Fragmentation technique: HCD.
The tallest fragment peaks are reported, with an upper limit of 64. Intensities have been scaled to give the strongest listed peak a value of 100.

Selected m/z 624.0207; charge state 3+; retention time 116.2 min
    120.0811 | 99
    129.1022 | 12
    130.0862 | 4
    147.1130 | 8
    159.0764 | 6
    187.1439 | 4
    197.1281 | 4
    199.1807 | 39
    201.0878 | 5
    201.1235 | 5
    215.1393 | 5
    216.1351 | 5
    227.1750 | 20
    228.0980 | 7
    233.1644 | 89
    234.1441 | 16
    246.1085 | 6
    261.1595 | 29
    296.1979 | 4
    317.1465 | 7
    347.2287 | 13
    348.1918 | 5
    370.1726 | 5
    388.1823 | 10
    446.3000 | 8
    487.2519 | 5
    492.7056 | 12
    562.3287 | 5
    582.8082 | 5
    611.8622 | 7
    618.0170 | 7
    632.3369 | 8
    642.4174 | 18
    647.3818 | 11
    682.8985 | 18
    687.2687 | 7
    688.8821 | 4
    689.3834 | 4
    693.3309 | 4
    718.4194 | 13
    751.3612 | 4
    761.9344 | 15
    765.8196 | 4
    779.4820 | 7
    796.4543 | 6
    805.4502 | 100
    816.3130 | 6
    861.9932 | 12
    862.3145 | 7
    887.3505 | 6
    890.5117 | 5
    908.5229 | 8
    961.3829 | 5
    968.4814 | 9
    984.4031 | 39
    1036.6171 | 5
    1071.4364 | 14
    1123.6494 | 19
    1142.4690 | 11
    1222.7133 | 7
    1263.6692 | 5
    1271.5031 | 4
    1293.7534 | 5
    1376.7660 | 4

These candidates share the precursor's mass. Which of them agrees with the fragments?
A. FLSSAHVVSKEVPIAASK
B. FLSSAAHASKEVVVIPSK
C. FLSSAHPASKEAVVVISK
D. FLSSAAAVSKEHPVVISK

D

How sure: very high
Matched peaks: 147.1130 y1 +K, 234.1441 y2 +S, 347.2287 y3 +I, 446.3000 y4 +V, 642.4174 y6 +PV, 779.4820 y7 +H, 908.5229 y8 +E, 1036.6171 y9 +K, 1123.6494 y10 +S, 562.3287 y10^2, 1222.7133 y11 +V, 611.8622 y11^2, 1293.7534 y12 +A, 647.3818 y12^2, 682.8985 y13^2 +A, 718.4194 y14^2 +A, 761.9344 y15^2 +S, 805.4502 y16^2 +S, 861.9932 y17^2 +L, 261.1595 b2 +FL, 348.1918 b3 +S, 129.1022 y1-H2O, 130.0862 y1-NH3, 216.1351 y2-H2O, 215.1393 y4-NH3^2, 890.5117 y8-H2O, 233.1644 a2, 618.0170 p-H2O^3, 159.0764 SA internal, 197.1281 PV internal, 201.1235 LS internal, 228.0980 SSA-H2O internal, 246.1085 SSA internal, 296.1979 PVV internal, 317.1465 SSAA internal, 120.0811 immonium F